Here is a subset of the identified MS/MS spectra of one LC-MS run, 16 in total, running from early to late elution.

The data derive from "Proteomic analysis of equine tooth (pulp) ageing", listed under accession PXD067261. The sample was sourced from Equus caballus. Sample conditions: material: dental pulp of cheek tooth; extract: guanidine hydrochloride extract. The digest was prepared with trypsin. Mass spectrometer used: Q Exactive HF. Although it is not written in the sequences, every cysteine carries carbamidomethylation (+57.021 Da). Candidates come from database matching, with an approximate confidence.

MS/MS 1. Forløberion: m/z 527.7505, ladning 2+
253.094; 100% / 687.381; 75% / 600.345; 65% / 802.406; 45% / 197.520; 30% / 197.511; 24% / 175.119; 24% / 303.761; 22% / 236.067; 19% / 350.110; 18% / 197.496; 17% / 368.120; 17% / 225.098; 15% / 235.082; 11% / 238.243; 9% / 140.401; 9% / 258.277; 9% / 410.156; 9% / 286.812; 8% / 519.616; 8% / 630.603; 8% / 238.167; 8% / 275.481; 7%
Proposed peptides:
1. DHDSPAGSIR (prob. 90%)
Modified residues: none
Monoisotopic mass: 1053.4839 Da
Error: +2.4 ppm
Share of listed intensity explained: 66%
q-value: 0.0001
Organism: Equus caballus
Order not shown by the fragments: D1-H2, P5-I9
Peak assignments:
- y1, 175.12
- y6, 600.35
- y7, 687.38
- y8, 802.41
- b2, 253.09
- b3, 368.12
- b2-H2O, 235.08
- b3-H2O, 350.11
- a2, 225.10

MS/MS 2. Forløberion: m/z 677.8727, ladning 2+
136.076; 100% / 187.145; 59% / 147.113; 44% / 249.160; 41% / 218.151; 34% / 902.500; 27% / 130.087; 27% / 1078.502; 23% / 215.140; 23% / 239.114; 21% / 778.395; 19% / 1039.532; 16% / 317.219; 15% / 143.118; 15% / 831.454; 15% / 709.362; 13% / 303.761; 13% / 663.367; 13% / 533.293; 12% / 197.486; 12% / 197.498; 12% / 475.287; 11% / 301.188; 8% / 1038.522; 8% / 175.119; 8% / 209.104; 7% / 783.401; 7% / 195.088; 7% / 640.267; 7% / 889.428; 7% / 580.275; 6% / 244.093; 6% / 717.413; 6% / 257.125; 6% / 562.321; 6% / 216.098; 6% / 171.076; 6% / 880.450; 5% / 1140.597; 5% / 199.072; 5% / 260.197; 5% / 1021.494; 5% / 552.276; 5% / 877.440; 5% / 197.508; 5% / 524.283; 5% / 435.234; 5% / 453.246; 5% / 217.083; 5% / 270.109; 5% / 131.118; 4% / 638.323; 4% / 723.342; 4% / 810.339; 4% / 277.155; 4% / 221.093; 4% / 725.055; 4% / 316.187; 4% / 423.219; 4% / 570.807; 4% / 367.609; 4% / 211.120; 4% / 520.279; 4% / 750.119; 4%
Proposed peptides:
1. TITHANALTDVAK (prob. 99%)
Modified residues: none
Monoisotopic mass: 1353.7252 Da
Error: +4.1 ppm
Share of listed intensity explained: 47%
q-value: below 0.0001
Organism: Equus caballus
Order not shown by the fragments: T1-I2, T9-D10
Peak assignments:
- y1, 147.11
- y2, 218.15
- y3, 317.22
- y5, 533.29
- y7, 717.41
- y8, 831.45
- y9, 902.50
- y10^2, 520.28
- y11, 1140.60
- y11^2, 570.81
- b2, 215.14
- b3, 316.19
- b4, 453.25
- b5, 524.28
- b6, 638.32
- b7, 709.36
- b10, 1038.52
- y1-NH3, 130.09
- b4-H2O, 435.23
- b10-NH3, 1021.49
- a2, 187.15
- int(TD-H2O), 199.07
- int(HA), 209.10
- int(TH-CO), 211.12
- int(TD), 217.08
- int(TH), 239.11
- int(ANA), 257.13

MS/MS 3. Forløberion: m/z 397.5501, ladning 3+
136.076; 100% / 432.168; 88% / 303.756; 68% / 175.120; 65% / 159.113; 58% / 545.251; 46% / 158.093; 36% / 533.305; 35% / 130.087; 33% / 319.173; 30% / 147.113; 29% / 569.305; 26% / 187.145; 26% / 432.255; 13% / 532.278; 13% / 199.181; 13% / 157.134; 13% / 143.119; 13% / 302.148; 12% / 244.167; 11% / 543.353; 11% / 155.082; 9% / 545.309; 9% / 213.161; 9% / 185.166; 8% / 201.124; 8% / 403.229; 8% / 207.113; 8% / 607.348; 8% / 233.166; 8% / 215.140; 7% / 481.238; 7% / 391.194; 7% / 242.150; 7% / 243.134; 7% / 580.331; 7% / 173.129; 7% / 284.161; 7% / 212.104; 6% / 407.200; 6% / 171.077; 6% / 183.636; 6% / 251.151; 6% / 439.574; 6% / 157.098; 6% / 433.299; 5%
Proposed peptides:
1. RCDIITISGR (prob. 99%)
Modified residues: only the fixed ones
Monoisotopic mass: 1189.6237 Da
Error: +4.0 ppm
Share of listed intensity explained: 36%
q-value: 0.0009
Organism: Equus caballus
Order not shown by the fragments: R1-D3, S8-G9
Peak assignments:
- y1, 175.12
- y3, 319.17
- y4, 432.26
- y5, 533.31
- b3, 432.17
- b4, 545.25
- y1-NH3, 158.09
- y3-NH3, 302.15

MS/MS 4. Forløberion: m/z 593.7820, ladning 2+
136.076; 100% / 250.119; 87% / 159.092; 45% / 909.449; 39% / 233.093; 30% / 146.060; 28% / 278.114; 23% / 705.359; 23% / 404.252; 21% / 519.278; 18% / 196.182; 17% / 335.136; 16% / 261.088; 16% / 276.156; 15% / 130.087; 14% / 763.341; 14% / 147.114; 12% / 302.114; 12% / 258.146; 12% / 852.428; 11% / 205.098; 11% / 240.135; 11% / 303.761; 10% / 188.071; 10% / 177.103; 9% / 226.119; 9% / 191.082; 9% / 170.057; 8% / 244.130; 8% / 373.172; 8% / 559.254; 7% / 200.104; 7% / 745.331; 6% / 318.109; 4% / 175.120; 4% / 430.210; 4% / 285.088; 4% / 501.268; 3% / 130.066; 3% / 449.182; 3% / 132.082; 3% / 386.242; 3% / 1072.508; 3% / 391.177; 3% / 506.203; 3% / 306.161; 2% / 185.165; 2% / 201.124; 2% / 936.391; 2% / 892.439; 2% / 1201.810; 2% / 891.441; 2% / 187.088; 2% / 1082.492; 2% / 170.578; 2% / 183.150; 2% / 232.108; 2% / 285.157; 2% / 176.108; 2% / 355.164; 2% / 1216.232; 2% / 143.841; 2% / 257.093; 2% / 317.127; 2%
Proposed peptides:
1. NYGFWDKEK (prob. 99%)
Modified residues: none
Monoisotopic mass: 1185.5455 Da
Error: +3.3 ppm
Share of listed intensity explained: 73%
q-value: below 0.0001
Organism: Equus caballus
Order not shown by the fragments: none
Peak assignments:
- y1, 147.11
- y2, 276.16
- y3, 404.25
- y4, 519.28
- y5, 705.36
- y6, 852.43
- y7, 909.45
- y8, 1072.51
- b2, 278.11
- b3, 335.14
- y1-NH3, 130.09
- y2-H2O, 258.15
- y3-H2O, 386.24
- y4-H2O, 501.27
- y7-H2O, 891.44
- b2-NH3, 261.09
- b3-H2O, 317.13
- b3-NH3, 318.11
- a2, 250.12
- int(GF-CO), 177.10
- int(GF), 205.10
- int(DK), 244.13
- int(WD), 302.11
- int(DKE-H2O), 355.16
- int(DKE), 373.17
- int(GFW), 391.18
- int(WDK), 430.21
- int(FWD), 449.18
- int(GFWD), 506.20
- int(WDKE), 559.25
- Y immonium, 136.08
- W immonium, 159.09
- y7-H2O+i, 892.44

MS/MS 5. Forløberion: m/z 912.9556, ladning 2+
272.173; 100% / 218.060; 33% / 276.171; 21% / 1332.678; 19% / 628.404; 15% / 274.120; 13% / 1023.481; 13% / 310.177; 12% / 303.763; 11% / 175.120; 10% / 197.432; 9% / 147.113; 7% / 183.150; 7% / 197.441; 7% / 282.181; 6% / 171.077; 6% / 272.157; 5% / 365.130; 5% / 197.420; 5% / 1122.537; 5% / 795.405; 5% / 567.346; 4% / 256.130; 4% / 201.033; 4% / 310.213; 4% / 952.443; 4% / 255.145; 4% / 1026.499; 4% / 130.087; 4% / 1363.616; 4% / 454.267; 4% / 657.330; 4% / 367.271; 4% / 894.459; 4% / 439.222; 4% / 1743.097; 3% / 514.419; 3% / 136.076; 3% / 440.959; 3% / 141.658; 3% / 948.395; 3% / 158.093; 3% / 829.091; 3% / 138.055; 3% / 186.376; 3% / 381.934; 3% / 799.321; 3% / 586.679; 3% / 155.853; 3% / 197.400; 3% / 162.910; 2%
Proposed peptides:
1. GCFKPIVAGDQNVEYK (prob. 99%)
Modified residues: only the fixed ones
Monoisotopic mass: 1823.8876 Da
Error: +4.9 ppm
Share of listed intensity explained: 27%
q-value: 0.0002
Organism: Equus caballus
Order not shown by the fragments: G1-C2, P5-I6, G9-V13
Peak assignments:
- y1, 147.11
- y2, 310.18
- y3, 439.22
- y8, 952.44
- y9, 1023.48
- y10, 1122.54
- y12, 1332.68
- b2, 218.06
- b3, 365.13
- y1-NH3, 130.09
- int(PIV), 310.21
- Y immonium, 136.08

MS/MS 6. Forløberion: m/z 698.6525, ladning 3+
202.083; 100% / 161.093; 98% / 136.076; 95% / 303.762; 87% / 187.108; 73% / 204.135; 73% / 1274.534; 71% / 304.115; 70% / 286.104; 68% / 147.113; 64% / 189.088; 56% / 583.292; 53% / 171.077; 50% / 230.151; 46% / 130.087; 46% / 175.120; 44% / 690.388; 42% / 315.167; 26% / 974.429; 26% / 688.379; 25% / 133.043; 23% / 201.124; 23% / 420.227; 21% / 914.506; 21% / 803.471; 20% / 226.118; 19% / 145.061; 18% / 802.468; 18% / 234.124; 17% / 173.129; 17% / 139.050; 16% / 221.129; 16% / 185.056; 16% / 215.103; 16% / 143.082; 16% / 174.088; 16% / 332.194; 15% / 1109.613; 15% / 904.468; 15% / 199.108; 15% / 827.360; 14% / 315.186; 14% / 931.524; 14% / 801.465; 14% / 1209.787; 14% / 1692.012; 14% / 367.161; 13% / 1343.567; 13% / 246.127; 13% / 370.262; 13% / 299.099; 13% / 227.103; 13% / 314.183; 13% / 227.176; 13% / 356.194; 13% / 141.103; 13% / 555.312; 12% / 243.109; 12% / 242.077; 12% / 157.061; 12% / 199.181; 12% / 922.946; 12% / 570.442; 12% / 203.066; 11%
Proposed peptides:
1. TSDVTSTKGNEFEDYCLK (prob. 90%)
Modified residues: only the fixed ones
Monoisotopic mass: 2092.9259 Da
Error: +4.7 ppm
Share of listed intensity explained: 40%
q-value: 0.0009
Organism: Equus caballus
Order not shown by the fragments: T1-S2, V4-K8, G9-E11, E13-D14, C16-L17
Peak assignments:
- y1, 147.11
- y3, 420.23
- y4, 583.29
- y6, 827.36
- y7, 974.43
- y10, 1274.53
- b2, 189.09
- b3, 304.12
- y1-NH3, 130.09
- b2-H2O, 171.08
- b3-H2O, 286.10
- a2, 161.09
- C(cam) immonium, 133.04
- Y immonium, 136.08

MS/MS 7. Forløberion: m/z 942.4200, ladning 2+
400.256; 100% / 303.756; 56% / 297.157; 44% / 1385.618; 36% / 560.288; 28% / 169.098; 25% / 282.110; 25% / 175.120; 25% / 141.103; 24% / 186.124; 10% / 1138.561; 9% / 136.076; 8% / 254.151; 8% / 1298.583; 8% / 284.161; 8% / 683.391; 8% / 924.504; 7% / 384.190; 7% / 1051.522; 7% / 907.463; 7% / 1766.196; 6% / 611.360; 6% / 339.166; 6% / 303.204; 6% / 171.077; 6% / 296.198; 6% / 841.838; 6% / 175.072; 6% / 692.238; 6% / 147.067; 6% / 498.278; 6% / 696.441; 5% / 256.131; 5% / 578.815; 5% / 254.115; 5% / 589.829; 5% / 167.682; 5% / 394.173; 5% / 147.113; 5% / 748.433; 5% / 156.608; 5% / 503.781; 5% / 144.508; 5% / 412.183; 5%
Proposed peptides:
1. DSPAQSCSGSFSLCPGVK (prob. 99%)
Modified residues: only the fixed ones
Monoisotopic mass: 1882.8189 Da
Error: +3.4 ppm
Share of listed intensity explained: 60%
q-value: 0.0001
Organism: Equus caballus
Order not shown by the fragments: D1-Q5, G9-S10, F11-L13, G16-V17
Peak assignments:
- y1, 147.11
- y3, 303.20
- y4, 400.26
- y5, 560.29
- y8, 907.46
- y10, 1051.52
- y11, 1138.56
- y12, 1298.58
- y13, 1385.62
- b3-H2O, 282.11
- a2, 175.07
- int(PA-CO), 141.10
- int(PA), 169.10
- int(PGV), 254.15
- int(SPA), 256.13
- int(PAQ), 297.16
- int(SPAQ), 384.19

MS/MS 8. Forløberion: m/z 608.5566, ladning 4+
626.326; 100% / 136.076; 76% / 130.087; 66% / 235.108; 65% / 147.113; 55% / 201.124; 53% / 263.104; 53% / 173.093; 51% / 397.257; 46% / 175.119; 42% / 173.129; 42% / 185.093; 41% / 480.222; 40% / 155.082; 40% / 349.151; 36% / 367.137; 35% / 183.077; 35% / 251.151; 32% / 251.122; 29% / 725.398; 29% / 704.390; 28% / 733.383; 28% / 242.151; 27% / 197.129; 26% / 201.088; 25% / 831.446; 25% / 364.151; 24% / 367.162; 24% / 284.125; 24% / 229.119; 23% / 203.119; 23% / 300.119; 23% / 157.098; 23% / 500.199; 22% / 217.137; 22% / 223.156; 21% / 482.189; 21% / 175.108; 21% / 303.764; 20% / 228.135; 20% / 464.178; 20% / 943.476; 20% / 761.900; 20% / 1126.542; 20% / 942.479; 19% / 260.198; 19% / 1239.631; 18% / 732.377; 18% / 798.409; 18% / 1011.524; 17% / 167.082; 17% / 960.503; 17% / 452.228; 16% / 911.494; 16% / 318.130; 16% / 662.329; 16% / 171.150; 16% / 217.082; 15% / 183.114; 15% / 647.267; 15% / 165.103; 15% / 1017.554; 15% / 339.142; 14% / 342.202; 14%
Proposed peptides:
1. EATTDFMIDSRPLTQVGGDHIK (prob. 90%)
Modified residues: none
Monoisotopic mass: 2430.1849 Da
Error: +5.1 ppm
Share of listed intensity explained: 34%
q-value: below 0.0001
Organism: Equus caballus
Order not shown by the fragments: E1-A2, T3-I8, S10-Q15, G17-D19
Peak assignments:
- y1, 147.11
- y2, 260.20
- y3, 397.26
- y6, 626.33
- y7, 725.40
- y13^2, 704.39
- y14^2, 761.90
- b2, 201.09
- y1-NH3, 130.09
- b2-H2O, 183.08
- b3-H2O, 284.13
- b5-H2O, 500.20
- b6-H2O, 647.27
- a2, 173.09
- int(TTD-H2O), 300.12
- int(TTD), 318.13
- int(TDF), 364.15
- int(GGDH), 367.14

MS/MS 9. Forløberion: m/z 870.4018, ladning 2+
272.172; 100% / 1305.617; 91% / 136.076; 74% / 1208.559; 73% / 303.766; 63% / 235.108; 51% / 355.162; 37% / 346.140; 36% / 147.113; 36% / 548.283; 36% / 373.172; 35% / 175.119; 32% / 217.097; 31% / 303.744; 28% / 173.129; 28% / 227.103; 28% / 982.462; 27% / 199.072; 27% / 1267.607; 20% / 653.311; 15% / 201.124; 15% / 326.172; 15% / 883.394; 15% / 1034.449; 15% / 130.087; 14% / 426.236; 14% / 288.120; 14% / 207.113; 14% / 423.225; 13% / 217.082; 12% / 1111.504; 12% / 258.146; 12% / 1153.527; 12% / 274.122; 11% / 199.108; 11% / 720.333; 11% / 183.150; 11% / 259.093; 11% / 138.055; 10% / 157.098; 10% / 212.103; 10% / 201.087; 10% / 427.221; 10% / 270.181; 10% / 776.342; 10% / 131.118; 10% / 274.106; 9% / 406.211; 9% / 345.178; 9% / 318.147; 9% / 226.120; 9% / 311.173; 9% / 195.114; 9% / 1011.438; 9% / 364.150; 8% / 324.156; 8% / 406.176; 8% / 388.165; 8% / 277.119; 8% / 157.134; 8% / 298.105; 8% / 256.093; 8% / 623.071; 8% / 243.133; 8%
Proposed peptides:
1. FSEAPPEVYGDFEPR (prob. 99%)
Modified residues: none
Monoisotopic mass: 1738.7839 Da
Error: +3.0 ppm
Share of listed intensity explained: 59%
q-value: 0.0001
Organism: Equus caballus
Order not shown by the fragments: F1-S2, G10-D11, F12-E13
Peak assignments:
- y1, 175.12
- y2, 272.17
- y4, 548.28
- y6, 720.33
- y7, 883.39
- y8, 982.46
- y9, 1111.50
- y10, 1208.56
- y11, 1305.62
- y11^2, 653.31
- b2, 235.11
- b3, 364.15
- b2-H2O, 217.10
- b3-H2O, 346.14
- a2, 207.11
- int(PP), 195.11
- int(SE-H2O), 199.07
- int(PE-CO), 199.11
- int(EA), 201.09
- int(SE), 217.08
- int(PE), 227.10
- int(FE), 277.12
- int(SEA), 288.12
- int(PPE), 324.16
- int(PEV), 326.17
- int(PPEV), 423.23
- Y immonium, 136.08

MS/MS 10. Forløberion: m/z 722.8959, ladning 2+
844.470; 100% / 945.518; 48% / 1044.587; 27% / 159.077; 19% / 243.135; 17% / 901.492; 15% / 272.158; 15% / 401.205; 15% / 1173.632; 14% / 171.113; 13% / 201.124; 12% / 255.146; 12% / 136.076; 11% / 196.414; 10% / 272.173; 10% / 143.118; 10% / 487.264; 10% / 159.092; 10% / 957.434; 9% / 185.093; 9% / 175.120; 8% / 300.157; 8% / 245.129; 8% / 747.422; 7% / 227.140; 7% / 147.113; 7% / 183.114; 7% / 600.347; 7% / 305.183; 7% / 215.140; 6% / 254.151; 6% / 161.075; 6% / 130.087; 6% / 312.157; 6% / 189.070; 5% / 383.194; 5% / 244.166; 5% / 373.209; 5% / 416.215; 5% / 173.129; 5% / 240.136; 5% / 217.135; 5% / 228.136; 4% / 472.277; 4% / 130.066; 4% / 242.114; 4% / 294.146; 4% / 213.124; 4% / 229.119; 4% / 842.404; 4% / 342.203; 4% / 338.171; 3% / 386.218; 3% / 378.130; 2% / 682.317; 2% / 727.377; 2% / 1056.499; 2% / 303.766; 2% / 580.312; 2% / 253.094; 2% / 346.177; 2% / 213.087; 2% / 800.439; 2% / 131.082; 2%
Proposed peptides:
1. TGLEVTPFITNPR (prob. 99%)
Modified residues: none
Monoisotopic mass: 1443.7722 Da
Error: +3.5 ppm
Share of listed intensity explained: 71%
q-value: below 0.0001
Organism: Equus caballus
Order not shown by the fragments: T1-G2
Peak assignments:
- y1, 175.12
- y2, 272.17
- y3, 386.22
- y4, 487.26
- y5, 600.35
- y6, 747.42
- y7, 844.47
- y8, 945.52
- y9, 1044.59
- b2, 159.08
- b3, 272.16
- b4, 401.21
- b11, 1173.63
- y2-NH3, 255.15
- b3-H2O, 254.15
- b4-H2O, 383.19
- a2, 131.08
- a3, 244.17
- a4, 373.21
- int(GL-CO), 143.12
- int(GL), 171.11
- int(VT-CO), 173.13
- int(VT-H2O), 183.11
- int(VT), 201.12
- int(IT), 215.14
- int(PF-CO), 217.14
- int(EV), 229.12
- int(LE), 243.14
- int(PF), 245.13
- int(GLE), 300.16
- int(LEV), 342.20
- int(TPF), 346.18

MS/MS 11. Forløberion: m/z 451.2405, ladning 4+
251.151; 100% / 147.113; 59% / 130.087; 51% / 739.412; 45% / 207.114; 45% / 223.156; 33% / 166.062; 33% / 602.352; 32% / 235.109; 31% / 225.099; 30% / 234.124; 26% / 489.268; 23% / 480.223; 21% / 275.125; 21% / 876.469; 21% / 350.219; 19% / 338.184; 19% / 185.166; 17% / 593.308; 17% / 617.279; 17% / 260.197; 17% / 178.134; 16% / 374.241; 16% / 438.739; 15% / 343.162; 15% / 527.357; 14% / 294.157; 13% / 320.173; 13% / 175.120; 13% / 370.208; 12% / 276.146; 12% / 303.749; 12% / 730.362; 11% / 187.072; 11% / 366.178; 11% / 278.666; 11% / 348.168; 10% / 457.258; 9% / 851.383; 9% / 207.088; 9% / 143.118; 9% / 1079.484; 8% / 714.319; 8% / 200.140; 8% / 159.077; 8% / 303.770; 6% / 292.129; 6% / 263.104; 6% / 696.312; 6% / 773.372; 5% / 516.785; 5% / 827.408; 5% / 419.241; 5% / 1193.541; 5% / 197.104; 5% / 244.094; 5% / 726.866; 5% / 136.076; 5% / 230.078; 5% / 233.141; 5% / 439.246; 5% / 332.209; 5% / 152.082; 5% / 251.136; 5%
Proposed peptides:
1. VLHSFGEGVHHLDNLK (prob. 99%)
Modified residues: none
Monoisotopic mass: 1800.9271 Da
Error: +3.2 ppm
Share of listed intensity explained: 43%
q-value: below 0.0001
Order not shown by the fragments: V1-H3, S4-E7
Peak assignments:
- y1, 147.11
- y2, 260.20
- y3, 374.24
- y4, 489.27
- y5, 602.35
- y6, 739.41
- y6^2, 370.21
- y7, 876.47
- y7^2, 438.74
- y9^2, 516.79
- y13^2, 726.87
- b3, 350.22
- b8, 827.41
- y1-NH3, 130.09
- b3-H2O, 332.21
- b4-H2O, 419.24
- a2, 185.17
- int(GEG), 244.09
- int(SFG), 292.13
- int(GVH), 294.16
- int(LHS-H2O), 320.17
- int(LHS), 338.18
- int(LDN), 343.16
- int(HLD), 366.18
- int(HLDN), 480.22

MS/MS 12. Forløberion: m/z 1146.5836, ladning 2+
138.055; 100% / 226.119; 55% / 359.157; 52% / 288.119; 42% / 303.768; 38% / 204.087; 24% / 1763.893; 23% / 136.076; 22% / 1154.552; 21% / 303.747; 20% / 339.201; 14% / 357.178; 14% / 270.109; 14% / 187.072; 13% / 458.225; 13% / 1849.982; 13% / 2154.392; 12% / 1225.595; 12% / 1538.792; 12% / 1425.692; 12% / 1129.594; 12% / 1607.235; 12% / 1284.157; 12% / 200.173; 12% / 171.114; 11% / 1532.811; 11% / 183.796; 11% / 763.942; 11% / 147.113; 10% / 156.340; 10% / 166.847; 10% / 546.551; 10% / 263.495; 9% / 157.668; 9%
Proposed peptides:
1. ATDAVAPQLSLANCYEVLSAAK (prob. 90%)
Modified residues: only the fixed ones
Monoisotopic mass: 2291.1467 Da
Error: +2.6 ppm
Share of listed intensity explained: 37%
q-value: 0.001
Order not shown by the fragments: A1-D3, P7-Q8, L9-L11, N13-A21
Peak assignments:
- y1, 147.11
- y10, 1154.55
- y11, 1225.60
- y14, 1538.79
- y16, 1763.89
- b3, 288.12
- b4, 359.16
- b5, 458.23
- b3-H2O, 270.11
- int(PQL), 339.20
- int(DAVA), 357.18
- Y immonium, 136.08

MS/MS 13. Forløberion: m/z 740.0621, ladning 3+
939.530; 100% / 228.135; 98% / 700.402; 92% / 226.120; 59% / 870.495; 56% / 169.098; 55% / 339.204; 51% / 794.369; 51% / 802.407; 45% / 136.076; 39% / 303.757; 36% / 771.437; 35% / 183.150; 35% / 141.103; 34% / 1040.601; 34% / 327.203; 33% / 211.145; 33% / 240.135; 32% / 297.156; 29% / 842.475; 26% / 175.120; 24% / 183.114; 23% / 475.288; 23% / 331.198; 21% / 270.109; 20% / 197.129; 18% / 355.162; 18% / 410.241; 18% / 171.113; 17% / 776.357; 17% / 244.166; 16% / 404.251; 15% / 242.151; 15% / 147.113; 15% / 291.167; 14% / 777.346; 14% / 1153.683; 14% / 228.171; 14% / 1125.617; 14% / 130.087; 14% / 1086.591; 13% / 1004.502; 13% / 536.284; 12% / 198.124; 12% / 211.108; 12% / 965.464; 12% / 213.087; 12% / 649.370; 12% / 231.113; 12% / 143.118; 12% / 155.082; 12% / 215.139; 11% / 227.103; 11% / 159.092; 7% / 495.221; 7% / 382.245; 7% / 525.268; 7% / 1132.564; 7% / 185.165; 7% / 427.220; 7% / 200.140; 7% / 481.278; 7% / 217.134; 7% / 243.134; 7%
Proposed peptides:
1. GPDPQEGLPLQFPAAPQALGSK (prob. 90%)
Modified residues: none
Monoisotopic mass: 2217.1430 Da
Error: +9.7 ppm
Share of listed intensity explained: 43%
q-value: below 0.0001
Organism: Equus caballus
Order not shown by the fragments: G1-P2, P4-Q5, E6-L8, P9-L10, P16-Q17, G20-S21
Peak assignments:
- y1, 147.11
- y3, 291.17
- y4, 404.25
- y5, 475.29
- y7, 700.40
- y8, 771.44
- y9, 842.48
- y10, 939.53
- y11, 1086.59
- b2, 155.08
- b3, 270.11
- b5, 495.22
- b8, 794.37
- b10, 1004.50
- b11, 1132.56
- y1-NH3, 130.09
- b8-H2O, 776.36
- b8-NH3, 777.35
- int(PAA), 240.14
- int(ALG), 242.15
- int(APQ), 297.16
- int(PLQ), 339.20
- int(PQE), 355.16
- int(PQAL), 410.24
- int(PQEGL), 525.27
- int(PAAPQA), 536.28

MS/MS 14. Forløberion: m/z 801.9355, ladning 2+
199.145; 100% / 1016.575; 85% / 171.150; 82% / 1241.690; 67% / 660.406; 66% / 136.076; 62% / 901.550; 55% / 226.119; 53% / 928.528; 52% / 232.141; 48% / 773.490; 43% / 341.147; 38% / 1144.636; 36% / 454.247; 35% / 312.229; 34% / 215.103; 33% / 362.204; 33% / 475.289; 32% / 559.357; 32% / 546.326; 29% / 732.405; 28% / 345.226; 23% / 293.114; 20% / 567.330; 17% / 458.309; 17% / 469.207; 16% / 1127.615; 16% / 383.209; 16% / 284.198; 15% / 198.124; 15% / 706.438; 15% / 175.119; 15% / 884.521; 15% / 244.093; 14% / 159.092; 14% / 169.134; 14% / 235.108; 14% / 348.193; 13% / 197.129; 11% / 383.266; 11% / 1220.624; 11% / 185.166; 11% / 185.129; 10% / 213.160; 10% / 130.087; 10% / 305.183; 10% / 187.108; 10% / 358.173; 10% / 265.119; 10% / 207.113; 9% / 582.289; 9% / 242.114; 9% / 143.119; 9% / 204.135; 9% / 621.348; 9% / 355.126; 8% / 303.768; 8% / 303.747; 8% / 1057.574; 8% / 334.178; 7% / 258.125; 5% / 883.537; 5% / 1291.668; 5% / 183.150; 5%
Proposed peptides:
1. VDFPQDQLTTLIGR (prob. 90%)
Modified residues: none
Monoisotopic mass: 1601.8413 Da
Error: +9.4 ppm
Share of listed intensity explained: 43%
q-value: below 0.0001
Organism: Equus caballus
Order not shown by the fragments: V1-D2
Peak assignments:
- y1, 175.12
- y2, 232.14
- y3, 345.23
- y4, 458.31
- y5, 559.36
- y6, 660.41
- y7, 773.49
- y8, 901.55
- y9, 1016.58
- y10, 1144.64
- y11, 1241.69
- y11^2, 621.35
- b2, 215.10
- y8-H2O, 883.54
- y8-NH3, 884.52
- y10-NH3, 1127.62
- a2, 187.11
- a3, 334.18
- int(LIG), 284.20
- int(PQD), 341.15
- int(PQDQ), 469.21
- int(PQDQL), 582.29

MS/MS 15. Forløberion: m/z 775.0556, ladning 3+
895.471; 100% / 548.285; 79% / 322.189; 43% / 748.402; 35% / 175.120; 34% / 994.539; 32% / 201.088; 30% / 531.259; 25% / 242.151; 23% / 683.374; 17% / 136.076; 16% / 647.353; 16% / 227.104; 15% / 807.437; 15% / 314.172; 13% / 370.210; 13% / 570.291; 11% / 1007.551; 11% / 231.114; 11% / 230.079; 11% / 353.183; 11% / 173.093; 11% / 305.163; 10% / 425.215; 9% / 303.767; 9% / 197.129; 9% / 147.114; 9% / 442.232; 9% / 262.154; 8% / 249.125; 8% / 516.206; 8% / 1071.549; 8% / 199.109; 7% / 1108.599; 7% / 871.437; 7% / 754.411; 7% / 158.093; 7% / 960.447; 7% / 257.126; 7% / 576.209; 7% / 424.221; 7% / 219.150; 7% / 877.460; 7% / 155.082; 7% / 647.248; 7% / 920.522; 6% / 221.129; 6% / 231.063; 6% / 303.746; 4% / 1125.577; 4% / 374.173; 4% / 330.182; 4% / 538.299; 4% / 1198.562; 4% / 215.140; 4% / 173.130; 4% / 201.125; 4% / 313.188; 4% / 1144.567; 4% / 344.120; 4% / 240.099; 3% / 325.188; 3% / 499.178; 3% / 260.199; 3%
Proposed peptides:
1. AELQQIATNDNMVFTVPEFR (prob. 99%)
Modified residues: none
Monoisotopic mass: 2322.1314 Da
Error: +5.8 ppm
Share of listed intensity explained: 76%
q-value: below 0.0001
Organism: Equus caballus
Order not shown by the fragments: A1-E2, T8-N11, P17-E18
Peak assignments:
- y1, 175.12
- y2, 322.19
- y4, 548.29
- y5, 647.35
- y6, 748.40
- y7, 895.47
- y8, 994.54
- y9, 1125.58
- b2, 201.09
- b3, 314.17
- b4, 442.23
- b5, 570.29
- b6, 683.37
- b7, 754.41
- y1-NH3, 158.09
- y2-NH3, 305.16
- y4-NH3, 531.26
- y7-H2O, 877.46
- b4-H2O, 424.22
- a2, 173.09
- int(TV-CO), 173.13
- int(VP), 197.13
- int(PE-CO), 199.11
- int(TV), 201.13
- int(FT-CO), 221.13
- int(PE), 227.10
- int(ND), 230.08
- int(FT-H2O), 231.11
- int(LQ), 242.15
- int(FT), 249.13
- int(QQ), 257.13
- int(QIA), 313.19
- int(NDN), 344.12
- int(LQQ), 370.21
- int(PEF), 374.17

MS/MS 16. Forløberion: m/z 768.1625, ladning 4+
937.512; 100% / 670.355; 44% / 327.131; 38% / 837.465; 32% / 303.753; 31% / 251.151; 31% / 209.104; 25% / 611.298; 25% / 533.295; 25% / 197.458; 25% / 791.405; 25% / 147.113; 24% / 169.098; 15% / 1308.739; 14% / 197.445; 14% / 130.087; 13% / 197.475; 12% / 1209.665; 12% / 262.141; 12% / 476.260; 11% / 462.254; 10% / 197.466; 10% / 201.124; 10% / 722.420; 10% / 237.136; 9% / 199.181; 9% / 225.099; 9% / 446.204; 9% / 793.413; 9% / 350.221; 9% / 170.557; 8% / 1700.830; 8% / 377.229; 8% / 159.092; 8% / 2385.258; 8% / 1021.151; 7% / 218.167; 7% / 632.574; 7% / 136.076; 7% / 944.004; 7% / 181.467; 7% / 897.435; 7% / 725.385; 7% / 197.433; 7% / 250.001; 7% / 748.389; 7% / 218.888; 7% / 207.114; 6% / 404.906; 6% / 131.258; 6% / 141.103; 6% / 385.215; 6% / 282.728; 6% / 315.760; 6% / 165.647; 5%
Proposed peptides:
1. LLSHCLLSTLAVHLPNDFTPAVHASLDK (prob. 90%)
Modified residues: only the fixed ones
Monoisotopic mass: 3068.6117 Da
Error: +3.0 ppm
Share of listed intensity explained: 62%
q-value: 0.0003
Order not shown by the fragments: L1-C5, S8-A11, H13-T19, P20-A21, S25-L26
Peak assignments:
- y1, 147.11
- y2, 262.14
- y4, 462.25
- y5, 533.30
- y6, 670.36
- y7^2, 385.22
- y9, 937.51
- b5, 611.30
- b7, 837.47
- b11, 1209.67
- b12, 1308.74
- y1-NH3, 130.09
- a2, 199.18
- int(PA-CO), 141.10
- int(PA), 169.10
- int(LS), 201.12
- int(HA), 209.10
- int(SH), 225.10
- int(VH), 237.14
- int(HL), 251.15
- int(PND), 327.13
- int(VHL), 350.22
- int(PAVHA), 476.26